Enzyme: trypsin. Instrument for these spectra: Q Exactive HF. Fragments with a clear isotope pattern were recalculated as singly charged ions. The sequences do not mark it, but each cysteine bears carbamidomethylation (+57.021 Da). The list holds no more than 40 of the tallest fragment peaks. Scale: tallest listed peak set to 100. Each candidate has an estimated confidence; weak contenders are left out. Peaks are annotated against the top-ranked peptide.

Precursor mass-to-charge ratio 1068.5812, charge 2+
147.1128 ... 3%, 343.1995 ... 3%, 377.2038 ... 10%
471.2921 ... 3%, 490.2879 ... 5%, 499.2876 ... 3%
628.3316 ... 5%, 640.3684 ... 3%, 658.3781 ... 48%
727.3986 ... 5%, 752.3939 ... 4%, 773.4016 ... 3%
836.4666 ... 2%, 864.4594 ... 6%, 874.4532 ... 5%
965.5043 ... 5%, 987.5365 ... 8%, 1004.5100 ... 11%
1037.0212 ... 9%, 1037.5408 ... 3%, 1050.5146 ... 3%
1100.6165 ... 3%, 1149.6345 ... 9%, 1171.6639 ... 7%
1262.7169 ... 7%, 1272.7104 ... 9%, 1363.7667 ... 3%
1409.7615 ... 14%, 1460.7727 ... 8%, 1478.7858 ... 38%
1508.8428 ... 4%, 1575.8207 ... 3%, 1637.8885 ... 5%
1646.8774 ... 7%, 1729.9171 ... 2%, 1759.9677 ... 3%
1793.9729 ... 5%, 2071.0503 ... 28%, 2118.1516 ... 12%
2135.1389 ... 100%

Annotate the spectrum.
y6 = 658.3781; b14 = 1478.7858; y13 = 1409.7615; y3 = 377.2038; y12 = 1272.7104; b11 = 1149.6345; b14-H2O = 1460.7727; y9 = 987.5365; b16 = 1646.8774; b12 = 1262.7169; y11 = 1171.6639; b8 = 864.4594; b7 = 727.3986; b9 = 965.5043; b6 = 628.3316; y8 = 874.4532; y15 = 1637.8885; y17 = 1793.9729; y4 = 490.2879; y14 = 1508.8428; y10 = 1100.6165; y6-H2O = 640.3684; y7 = 773.4016; b13 = 1363.7667; b15 = 1575.8207; a5 = 471.2921; b3 = 343.1995; b5 = 499.2876; y1 = 147.1128; b17 = 1759.9677; a8 = 836.4666

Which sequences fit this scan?
KVDGVEVHTAILTDPALTEK, probability 99%

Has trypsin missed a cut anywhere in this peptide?
Total missed: 1 (after K1).

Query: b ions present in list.
b3, b5, b6, b7, b8, b9, b11, b12, b13, b14, b15, b16 and b17.

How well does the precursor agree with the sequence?
A theoretical m/z of 1068.5810 puts the error at +0.2 ppm.